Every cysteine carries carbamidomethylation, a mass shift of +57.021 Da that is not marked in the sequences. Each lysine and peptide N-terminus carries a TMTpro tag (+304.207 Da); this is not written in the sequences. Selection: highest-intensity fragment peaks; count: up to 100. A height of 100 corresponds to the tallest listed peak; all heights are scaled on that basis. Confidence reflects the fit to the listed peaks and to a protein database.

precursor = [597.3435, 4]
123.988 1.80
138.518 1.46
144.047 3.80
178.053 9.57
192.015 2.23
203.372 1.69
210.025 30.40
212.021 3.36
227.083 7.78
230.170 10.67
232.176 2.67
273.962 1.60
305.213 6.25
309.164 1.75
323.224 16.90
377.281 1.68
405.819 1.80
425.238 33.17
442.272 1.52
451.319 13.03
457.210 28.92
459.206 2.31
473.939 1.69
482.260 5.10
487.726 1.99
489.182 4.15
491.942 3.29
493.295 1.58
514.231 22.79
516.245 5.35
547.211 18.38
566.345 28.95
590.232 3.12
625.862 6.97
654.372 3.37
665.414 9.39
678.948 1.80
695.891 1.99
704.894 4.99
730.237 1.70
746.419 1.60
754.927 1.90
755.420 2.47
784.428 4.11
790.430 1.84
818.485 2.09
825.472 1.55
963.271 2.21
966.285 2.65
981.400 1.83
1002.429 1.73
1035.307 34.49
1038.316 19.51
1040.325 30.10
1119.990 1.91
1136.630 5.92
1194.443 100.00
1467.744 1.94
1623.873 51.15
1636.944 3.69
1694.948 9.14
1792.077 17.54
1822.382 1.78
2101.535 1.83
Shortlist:
#1 HVRPNPMLGTTGGVVDK | probable
Modifications: only the fixed ones; Theoretical neutral mass: 2385.3448 Da; Mass error: +0.0 ppm; Share of listed intensity explained: 12%; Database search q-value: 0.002
Annotation: 305.213 tag ion; 442.272 b1; 451.319 y1; 566.345 y2; 625.862 y10 2+; 665.414 y3; 1136.630 b7

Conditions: The digest was prepared with trypsin. These spectra were measured on Orbitrap Exploris 480. The peak lists were processed by MaxQuant, which moves fragments of known charge to their 1+ m/z.